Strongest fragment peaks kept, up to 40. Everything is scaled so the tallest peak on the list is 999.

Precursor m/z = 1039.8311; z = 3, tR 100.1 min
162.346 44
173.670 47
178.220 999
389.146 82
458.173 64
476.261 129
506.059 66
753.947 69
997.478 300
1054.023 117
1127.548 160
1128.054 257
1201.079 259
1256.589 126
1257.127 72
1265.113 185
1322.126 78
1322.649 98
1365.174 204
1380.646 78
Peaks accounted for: 476.261 y4, 997.478 y19^2+, 1054.023 y20^2+ +L, 1127.548 y21^2+ +F, 1201.079 y22^2+ +F, 1265.113 y23^2+ +Q, 1365.174 y25^2+ +SL, 389.146 b3 +C(cam)DI, 1256.589 y23-NH3^2+, 458.173 b4-H2O, 1128.054 y21^2+ iso1
Peptide: C(cam)DISLQFFLPFSLGKEDGSGDRGDGPFR
Chance of being right: 90%
Competing matches: none
PTMs: carbamidomethylation on C1
Chemical formula: C138H205N37O44S
Error: +1.7 ppm
Share of listed intensity explained: 55%
Cleavages seen: 7 of 27
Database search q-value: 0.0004
Protein match: X-ray repair cross-complementing protein 5 (XRCC5, P13010)
Protein's organism: Homo sapiens
Precursor neutral mass: 3116.471 Da
Order not fixed by the main ion series: C1-I3, S4-L5, P10-D24, G25-R28

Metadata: Organism: Homo sapiens. Sample conditions: strain: HEK293T; material: cells; genotype: mysterin RING finger mutant (H4014N) overexpression; extract: K-ε-GG ubiquitin remnant peptide enrichment. The protein sample was treated with trypsin for digestion. Instrument: Orbitrap Fusion Lumos (fragmentation by HCD).